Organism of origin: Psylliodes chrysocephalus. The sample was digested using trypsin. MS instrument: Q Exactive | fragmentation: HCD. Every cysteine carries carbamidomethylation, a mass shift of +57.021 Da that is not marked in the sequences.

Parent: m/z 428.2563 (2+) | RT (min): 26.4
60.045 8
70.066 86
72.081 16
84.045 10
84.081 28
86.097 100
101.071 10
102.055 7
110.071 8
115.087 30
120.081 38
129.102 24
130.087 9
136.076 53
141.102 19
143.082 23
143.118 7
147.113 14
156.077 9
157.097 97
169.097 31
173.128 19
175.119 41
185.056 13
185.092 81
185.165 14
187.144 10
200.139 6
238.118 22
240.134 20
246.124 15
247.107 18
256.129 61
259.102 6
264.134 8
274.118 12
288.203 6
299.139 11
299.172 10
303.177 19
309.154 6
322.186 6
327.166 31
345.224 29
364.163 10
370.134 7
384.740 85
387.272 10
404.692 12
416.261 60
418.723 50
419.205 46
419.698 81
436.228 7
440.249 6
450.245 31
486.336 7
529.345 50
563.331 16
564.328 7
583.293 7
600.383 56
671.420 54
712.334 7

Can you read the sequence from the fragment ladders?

A precursor at m/z 428.2563 with charge 2+ means a neutral mass of 854.498 Da.

y ions, from the C-terminus, starting at water plus a proton (19.018):
y1 175.119: +156.101 = R
y2 288.203: +113.084 = L/I
y3 345.224: +57.021 = G
y4 416.261: +71.037 = A
y5 529.345: +113.084 = L/I
y6 600.383: +71.038 = A
y7 671.420: +71.037 = A
Remainder from the last y ion to MH+: 184.09 = a gap (could be P + S, in either order)

b ladder, read from the N-terminal end, beginning with a proton (1.007):
b2 185.092: +184.085 = a gap (could be P + S, in either order)
b3 256.129: +71.037 = A
b4 327.166: +71.037 = A
b5 440.249: +113.083 = L/I

Partial sequence: <184.085>AALAGLR. L = Leu or Ile.

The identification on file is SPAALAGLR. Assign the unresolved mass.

SP weighs 184.085, for the gap of 184.085.
Calculated mass 854.497 Da; observed 854.498 Da.

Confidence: very high
Fragment assignments:
60.045 → a1
70.066 → immonium P
86.097 → immonium L/I
115.087 → internal-AA-CO
141.102 → internal-PA-CO
143.082 → internal-AA
157.097 → a2
169.097 → internal-PA
175.119 → y1
185.092 → b2
238.118 → b3-H2O
240.134 → internal-PAA
256.129 → b3
288.203 → y2
299.172 → a4
309.154 → b4-H2O
327.166 → b4
345.224 → y3
384.740 → y8 2+
416.261 → y4
440.249 → b5
529.345 → y5
600.383 → y6
671.420 → y7